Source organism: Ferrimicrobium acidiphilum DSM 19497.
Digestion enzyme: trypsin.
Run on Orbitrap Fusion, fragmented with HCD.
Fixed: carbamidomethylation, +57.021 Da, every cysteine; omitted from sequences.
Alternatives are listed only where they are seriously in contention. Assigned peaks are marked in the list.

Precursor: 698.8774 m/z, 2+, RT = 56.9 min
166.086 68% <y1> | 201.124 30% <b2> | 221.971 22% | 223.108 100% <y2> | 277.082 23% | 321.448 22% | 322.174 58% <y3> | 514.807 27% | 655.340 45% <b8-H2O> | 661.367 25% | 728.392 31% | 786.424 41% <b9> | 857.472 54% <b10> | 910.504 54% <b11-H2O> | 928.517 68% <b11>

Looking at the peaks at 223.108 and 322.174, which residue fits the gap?
The spacing of 99.066 matches valine (V), whose residue mass is 99.068.

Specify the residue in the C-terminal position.
F, phenylalanine.

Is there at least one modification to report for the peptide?
Nope.

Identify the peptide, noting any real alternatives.
SLSAAATAIAAFVGF
Confidence: very strong